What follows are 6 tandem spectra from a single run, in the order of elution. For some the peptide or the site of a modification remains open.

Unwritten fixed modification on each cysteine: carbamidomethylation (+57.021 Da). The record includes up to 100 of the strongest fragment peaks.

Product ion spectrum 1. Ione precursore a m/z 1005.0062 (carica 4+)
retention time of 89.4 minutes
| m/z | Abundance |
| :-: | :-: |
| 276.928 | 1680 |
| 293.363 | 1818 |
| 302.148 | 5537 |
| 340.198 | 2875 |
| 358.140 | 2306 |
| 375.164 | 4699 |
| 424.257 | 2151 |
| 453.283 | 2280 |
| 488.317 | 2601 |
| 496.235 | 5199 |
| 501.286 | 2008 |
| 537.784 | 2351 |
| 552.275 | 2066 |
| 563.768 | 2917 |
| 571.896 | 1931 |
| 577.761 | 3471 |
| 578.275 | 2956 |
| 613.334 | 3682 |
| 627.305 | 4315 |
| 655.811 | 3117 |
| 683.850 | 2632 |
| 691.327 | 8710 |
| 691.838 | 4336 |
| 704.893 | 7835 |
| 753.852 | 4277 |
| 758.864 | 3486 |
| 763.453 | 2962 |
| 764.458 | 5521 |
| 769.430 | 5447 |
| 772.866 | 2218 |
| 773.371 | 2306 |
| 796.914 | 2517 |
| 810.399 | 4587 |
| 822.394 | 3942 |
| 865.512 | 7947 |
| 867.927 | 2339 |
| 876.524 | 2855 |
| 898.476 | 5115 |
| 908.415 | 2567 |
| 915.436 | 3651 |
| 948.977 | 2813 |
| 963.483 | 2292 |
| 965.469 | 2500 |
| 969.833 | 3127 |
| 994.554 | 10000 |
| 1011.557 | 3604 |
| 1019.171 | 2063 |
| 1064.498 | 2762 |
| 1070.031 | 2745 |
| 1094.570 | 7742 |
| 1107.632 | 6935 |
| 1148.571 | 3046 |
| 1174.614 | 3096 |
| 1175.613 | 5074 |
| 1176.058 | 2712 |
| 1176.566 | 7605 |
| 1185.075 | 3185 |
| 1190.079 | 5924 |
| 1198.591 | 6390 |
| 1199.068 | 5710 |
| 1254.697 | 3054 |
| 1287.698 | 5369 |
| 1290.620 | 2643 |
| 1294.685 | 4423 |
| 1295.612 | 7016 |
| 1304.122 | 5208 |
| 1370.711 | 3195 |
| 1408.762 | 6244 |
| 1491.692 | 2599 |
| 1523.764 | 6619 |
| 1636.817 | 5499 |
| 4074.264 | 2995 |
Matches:
- QERPSTLTQQQLDQDRNQAGTPNPGFLETYLTLVR as its M+2 isotope 0.30
- QERPSTLTQQQLDQDRN(deam)QAGTPNPGFLETYLTLVR as its M+1 isotope 0.10
Ion assignments (first sequence): 994.554 y(8), 865.512 y(7), 704.893 y(12)^2+, 1176.566 b(31)^3+, 1295.612 b(23)-17^2+, 1107.632 y(9), 1198.591 b(21)^2+, 1408.762 y(12), 1190.079 b(21)-17^2+, 302.148 internal-PGF, 764.458 y(6), 1304.122 b(23)^2+, 1294.685 y(11)-17, 1254.697 y(10), 488.317 y(4), 424.257 y(7)-18^2+

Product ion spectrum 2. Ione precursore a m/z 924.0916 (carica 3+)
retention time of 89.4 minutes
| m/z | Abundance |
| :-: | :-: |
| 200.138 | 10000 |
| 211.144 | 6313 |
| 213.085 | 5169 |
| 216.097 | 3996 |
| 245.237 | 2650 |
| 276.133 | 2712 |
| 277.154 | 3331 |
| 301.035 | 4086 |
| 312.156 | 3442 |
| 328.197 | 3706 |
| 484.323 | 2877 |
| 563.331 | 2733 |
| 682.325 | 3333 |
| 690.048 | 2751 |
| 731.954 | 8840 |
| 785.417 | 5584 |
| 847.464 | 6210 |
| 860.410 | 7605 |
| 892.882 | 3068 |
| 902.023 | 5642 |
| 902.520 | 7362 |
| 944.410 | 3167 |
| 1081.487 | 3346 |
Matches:
- AKQFTDLGYAYSETLHFDDWYAK as its M+1 isotope 0.55
- AKQ(deam)FTDLGYAYSETLHFDDWYAK 0.05
Ion assignments (first sequence): 200.138 b(2), 328.197 b(3), 1081.487 y(8), 682.325 y(5), 944.410 y(7)

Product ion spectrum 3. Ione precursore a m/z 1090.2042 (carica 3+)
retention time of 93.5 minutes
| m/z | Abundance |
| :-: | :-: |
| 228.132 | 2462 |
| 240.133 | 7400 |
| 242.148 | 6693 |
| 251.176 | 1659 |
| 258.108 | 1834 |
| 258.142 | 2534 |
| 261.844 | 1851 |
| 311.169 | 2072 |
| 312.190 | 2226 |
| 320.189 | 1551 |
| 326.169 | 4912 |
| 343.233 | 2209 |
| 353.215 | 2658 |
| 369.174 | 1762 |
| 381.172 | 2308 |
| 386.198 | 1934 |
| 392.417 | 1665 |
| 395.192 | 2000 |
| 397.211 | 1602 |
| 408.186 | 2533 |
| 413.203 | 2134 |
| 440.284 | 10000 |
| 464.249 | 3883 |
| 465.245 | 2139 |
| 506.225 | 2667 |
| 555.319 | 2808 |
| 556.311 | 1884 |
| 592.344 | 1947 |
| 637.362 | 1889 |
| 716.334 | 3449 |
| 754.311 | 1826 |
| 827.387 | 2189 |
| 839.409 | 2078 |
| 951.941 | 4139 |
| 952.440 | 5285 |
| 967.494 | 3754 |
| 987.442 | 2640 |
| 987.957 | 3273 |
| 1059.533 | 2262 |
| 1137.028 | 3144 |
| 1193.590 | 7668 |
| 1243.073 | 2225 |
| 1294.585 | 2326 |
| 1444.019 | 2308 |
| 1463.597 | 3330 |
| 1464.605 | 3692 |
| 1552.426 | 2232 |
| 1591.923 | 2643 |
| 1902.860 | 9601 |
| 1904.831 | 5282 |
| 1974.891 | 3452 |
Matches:
- GSLQLGVQPDLSVAPGTCFFPEHFNEPPVK as its M+1 isotope 0.90
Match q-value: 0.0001; Species: Nitrospira moscoviensis
Ion assignments: 440.284 y(4), 1902.860 y(16), 1193.590 y(10), 240.133 b(3)-18, 952.440 y(16)^2+ isotope, 326.169 internal-PDL, 951.941 y(16)^2+, 967.494 y(8), 1137.028 y(20)^2+, 987.442 y(17)^2+, 258.142 b(3), 1243.073 y(22)^2+, 343.233 y(3), 413.203 internal-PDLS, 386.198 b(4), 637.362 b(7)-18, 556.311 b(6), 754.311 internal-PEHFNE, 369.174 b(4)-17

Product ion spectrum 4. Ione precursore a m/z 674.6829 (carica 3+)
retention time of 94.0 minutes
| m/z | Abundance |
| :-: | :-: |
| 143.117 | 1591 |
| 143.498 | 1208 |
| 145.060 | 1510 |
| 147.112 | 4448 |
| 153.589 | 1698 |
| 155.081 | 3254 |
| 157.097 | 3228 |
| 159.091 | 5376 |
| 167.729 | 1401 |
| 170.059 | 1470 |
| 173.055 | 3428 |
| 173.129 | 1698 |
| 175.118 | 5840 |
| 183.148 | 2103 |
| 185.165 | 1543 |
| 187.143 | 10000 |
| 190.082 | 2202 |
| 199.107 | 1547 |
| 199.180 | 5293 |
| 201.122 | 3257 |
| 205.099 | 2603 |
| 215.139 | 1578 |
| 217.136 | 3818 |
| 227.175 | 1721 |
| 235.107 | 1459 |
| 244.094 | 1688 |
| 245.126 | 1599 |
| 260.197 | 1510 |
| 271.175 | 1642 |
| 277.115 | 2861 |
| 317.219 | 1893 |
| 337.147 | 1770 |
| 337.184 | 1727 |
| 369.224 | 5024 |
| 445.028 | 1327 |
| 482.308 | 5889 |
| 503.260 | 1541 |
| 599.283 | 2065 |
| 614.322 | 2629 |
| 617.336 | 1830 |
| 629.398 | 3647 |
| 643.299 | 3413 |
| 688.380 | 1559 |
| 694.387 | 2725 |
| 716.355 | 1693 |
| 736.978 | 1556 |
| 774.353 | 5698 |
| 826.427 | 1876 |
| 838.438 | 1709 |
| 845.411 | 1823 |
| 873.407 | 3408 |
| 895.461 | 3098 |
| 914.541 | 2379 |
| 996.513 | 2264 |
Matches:
- REEIDMVYAGDIAAAVGLK as its M+1 isotope 0.90
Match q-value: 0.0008; Species: Nitrospira moscoviensis
Ion assignments: 774.353 b(6), 147.112 y(1), 629.398 y(7), 643.299 b(5), 873.407 b(7), 914.541 y(10), 317.219 y(3), 271.175 y(6)-17^2+, 260.197 y(2)

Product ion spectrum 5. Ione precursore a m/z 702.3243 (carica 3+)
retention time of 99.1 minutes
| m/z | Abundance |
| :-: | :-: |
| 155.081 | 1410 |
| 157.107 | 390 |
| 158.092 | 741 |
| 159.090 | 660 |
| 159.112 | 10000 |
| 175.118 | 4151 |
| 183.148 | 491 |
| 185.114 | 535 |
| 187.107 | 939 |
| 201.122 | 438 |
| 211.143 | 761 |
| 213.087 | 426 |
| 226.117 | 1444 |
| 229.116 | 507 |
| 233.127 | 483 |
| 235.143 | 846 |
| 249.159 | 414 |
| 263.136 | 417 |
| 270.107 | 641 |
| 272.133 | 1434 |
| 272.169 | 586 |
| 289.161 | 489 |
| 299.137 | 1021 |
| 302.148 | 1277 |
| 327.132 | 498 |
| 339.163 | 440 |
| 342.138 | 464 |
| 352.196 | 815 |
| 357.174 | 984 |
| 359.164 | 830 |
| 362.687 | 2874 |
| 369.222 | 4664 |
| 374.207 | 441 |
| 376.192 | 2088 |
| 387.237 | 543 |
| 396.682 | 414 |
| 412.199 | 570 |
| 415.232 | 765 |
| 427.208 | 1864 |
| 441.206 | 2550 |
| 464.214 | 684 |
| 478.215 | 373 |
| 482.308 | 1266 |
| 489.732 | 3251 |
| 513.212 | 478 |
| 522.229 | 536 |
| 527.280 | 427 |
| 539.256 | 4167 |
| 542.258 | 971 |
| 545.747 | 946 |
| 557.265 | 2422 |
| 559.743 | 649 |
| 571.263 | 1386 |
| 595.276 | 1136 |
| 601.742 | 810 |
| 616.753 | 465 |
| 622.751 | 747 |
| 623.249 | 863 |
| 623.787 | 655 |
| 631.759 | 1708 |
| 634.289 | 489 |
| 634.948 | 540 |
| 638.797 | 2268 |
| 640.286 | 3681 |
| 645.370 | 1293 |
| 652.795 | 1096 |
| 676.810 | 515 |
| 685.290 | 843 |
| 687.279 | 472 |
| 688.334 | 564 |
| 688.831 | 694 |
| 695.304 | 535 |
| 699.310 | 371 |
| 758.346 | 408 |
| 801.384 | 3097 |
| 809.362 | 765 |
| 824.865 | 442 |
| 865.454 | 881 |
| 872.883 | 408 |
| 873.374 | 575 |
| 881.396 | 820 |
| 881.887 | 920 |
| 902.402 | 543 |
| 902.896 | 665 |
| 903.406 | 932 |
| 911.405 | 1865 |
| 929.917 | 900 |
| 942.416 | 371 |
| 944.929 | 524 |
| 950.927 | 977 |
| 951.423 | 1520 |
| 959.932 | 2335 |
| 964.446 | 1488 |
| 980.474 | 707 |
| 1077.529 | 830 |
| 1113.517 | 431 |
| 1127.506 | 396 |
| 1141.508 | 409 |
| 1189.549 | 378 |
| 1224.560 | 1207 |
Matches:
- SVPGFLIEPYYVYYSNR + a calcium ion in place of two protons (+37.947 Da) (site open) 0.90
Species: Nitrospira moscoviensis
Ion assignments: 159.112 a(2), 539.256 y(4), 175.118 y(1), 640.286 y(15)^3+, 801.384 y(6), 959.932 y(15)^2+, 376.192 y(3), 911.405 y(14)^2+, 951.423 y(15)-17^2+, 964.446 y(7), 272.133 y(2)-17, 302.148 internal-PGF, 1224.560 y(9), 950.927 y(15)-18^2+, 187.107 b(2), 903.406 y(14)-17^2+ isotope, 685.290 y(5)-17, 359.164 y(3)-17, 881.396 b(8), 415.232 internal-PGFL, 809.362 y(12)^2+, 158.092 y(1)-17, 902.896 y(14)-17^2+, 902.402 y(14)-18^2+, 522.229 y(4)-17, 695.304 internal-PGFLIE(ca), 289.161 y(2), 687.279 y(10)-18^2+, 1113.517 a(10), 1141.508 b(10), 1127.506 y(8), 157.107 y(1)-18

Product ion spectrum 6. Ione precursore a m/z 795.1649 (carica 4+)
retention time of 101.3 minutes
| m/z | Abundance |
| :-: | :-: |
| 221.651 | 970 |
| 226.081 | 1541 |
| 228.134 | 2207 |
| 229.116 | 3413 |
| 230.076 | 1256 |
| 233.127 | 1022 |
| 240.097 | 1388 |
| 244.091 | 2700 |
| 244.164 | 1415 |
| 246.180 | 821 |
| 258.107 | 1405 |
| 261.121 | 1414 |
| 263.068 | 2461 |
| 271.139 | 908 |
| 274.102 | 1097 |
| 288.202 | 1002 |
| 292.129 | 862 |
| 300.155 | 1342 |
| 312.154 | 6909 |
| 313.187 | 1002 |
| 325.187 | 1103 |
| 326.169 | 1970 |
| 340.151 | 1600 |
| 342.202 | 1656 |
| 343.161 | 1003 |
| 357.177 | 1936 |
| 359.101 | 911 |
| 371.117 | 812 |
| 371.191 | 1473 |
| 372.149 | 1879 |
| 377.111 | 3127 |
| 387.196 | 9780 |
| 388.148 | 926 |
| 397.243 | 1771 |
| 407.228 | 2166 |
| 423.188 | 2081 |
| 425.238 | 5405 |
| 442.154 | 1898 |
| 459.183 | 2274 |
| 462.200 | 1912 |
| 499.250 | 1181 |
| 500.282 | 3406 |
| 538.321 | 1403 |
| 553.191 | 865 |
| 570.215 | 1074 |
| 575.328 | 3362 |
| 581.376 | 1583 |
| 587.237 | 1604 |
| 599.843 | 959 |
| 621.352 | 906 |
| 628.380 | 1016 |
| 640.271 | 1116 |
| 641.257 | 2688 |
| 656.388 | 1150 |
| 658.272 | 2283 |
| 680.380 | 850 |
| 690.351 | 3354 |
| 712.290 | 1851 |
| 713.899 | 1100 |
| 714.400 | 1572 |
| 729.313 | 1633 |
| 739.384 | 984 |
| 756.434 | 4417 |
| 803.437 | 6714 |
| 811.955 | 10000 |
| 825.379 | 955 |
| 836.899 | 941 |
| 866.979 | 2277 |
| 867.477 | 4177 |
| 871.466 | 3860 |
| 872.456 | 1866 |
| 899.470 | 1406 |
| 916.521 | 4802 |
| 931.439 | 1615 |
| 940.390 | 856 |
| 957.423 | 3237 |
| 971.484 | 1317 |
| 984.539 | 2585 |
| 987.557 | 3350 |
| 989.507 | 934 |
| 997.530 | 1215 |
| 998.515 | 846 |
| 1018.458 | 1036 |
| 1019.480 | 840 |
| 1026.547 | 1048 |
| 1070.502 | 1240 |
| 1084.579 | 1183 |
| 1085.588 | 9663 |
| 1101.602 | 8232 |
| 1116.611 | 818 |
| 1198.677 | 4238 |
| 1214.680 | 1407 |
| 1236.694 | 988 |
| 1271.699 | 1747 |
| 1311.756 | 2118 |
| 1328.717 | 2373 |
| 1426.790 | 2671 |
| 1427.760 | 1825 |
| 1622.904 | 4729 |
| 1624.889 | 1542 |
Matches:
- SADNAQAALDILNEQPVDLITLDQKLPDR as its M+1 isotope 0.99
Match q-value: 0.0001; Species: Nitrospira moscoviensis
Ion assignments: 811.955 y(14)^2+, 387.196 y(3), 1085.588 y(9), 1101.602 y(19)-18^2+, 312.154 internal-PVD, 803.437 y(14)-17^2+, 425.238 internal-PVDL, 1622.904 y(14), 756.434 y(6), 1198.677 y(10), 867.477 y(15)-17^2+, 871.466 y(7), 229.116 internal-LD, 500.282 y(4), 957.423 b(10), 244.091 internal-NE, 641.257 b(7)-17, 1426.790 y(12), 984.539 y(8), 658.272 b(7), 866.979 y(15)-18^2+, 459.183 b(5), 228.134 internal-LN, 1311.756 y(11), 326.169 internal-LPD, 357.177 internal-LNE, 442.154 b(5)-17, 372.149 internal-NEQ, 712.290 b(8)-17, 342.202 internal-LDI, 729.313 b(8), 587.237 b(6), 714.400 y(12)^2+ isotope, 226.081 internal-NE-18, 371.191 internal-AALD, 258.107 internal-EQ, 538.321 internal-PVDLI, 240.097 internal-EQ-18, 300.155 internal-ALD, 230.076 internal-DN, 1070.502 b(11), 997.530 y(17)^2+, 656.388 y(11)^2+, 640.271 b(7)-18, 325.187 internal-QPV, 713.899 y(12)^2+, 274.102 b(3), 570.215 b(6)-17, 628.380 y(5), 599.843 y(10)^2+, 825.379 b(9)-17, 388.148 b(4), 271.139 internal-AQA, 940.390 b(10)-17, 371.117 b(4)-17

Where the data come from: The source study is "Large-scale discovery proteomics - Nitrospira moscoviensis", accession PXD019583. Taxonomy: Nitrospira moscoviensis. The peptides come from proteins digested with trypsin. Note that the instrument was Q Exactive.